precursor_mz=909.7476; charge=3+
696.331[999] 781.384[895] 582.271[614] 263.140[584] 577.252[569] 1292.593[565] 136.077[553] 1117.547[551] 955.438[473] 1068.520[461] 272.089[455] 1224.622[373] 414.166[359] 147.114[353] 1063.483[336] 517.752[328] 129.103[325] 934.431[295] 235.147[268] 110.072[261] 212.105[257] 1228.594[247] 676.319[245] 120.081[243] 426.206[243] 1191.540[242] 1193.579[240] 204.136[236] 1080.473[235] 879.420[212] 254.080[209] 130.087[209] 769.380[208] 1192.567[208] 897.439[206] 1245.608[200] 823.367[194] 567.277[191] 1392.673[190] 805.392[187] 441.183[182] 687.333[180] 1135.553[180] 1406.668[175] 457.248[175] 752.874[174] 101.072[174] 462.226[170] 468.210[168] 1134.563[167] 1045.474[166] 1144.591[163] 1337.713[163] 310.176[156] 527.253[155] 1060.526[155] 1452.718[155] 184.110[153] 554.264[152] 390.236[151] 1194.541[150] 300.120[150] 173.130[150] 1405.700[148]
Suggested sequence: DSSITVAGSSGLSENEIEQM[Oxidation]VN[Deamidated]DAEK, probability 0.60
Ion assignments: 147.114 y1; 462.226 y4; 577.252 y5; 676.319 y6; 823.367 y7; 1080.473 y9; 955.438 y17^2; 129.103 y1-H2O; 130.087 y1-NH3; 272.089 b3-H2O; 101.072 imm. Q

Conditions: The sample derives from Saccharomyces cerevisiae. Conditions of this sample: material: mitochondria; genotype: fmp40 deletion; method: Orbitrap Exploris 480, DDA positive mode. Protease for the digest: trypsin. MS2 fragmentation method: HCD.